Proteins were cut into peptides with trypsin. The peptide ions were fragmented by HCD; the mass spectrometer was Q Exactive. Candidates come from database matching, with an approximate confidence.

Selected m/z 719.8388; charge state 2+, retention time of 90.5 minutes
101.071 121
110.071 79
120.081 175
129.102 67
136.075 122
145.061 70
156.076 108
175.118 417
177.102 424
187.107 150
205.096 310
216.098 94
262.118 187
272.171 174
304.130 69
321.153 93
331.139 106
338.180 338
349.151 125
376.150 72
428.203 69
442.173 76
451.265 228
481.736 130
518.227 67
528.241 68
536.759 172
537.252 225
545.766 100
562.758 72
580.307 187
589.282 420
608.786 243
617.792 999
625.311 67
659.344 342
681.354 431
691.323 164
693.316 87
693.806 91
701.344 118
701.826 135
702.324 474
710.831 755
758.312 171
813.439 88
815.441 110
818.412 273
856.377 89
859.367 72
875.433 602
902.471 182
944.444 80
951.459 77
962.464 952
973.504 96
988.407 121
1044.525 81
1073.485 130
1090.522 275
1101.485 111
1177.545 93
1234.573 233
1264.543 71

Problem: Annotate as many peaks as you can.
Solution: 175.118: y1 +R | 338.180: y2 +Y | 451.265: y3 +I | 580.307: y4 +E | 681.354: y5 +T | 818.412: y6 +H | 875.433: y7 +G | 962.464: y8 +S | 481.736: y8++ | 1090.522: y9 +Q | 545.766: y9++ | 1177.545: y10 +S | 589.282: y10++ | 1234.573: y11 +G | 617.792: y11++ | 691.323: y12++ +F | 205.096: b2 +GF | 262.118: b3 +G | 349.151: b4 +S | 758.312: b8 | 859.367: b9 +T | 988.407: b10 +E | 1101.485: b11 +I | 1264.543: b12 +Y | 321.153: y2-NH3 | 536.759: y9-H2O++ | 537.252: y9-NH3++ | 608.786: y11-H2O++ | 331.139: b4-H2O | 177.102: a2 | 710.831: precursor-H2O++ | 145.061: int GS | 216.098: int SQ | 101.071: immonium Q | 110.071: immonium H | 120.081: immonium F | 136.075: immonium Y

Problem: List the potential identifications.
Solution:
1. GFGSQSGHTEIYR (confidence 99%)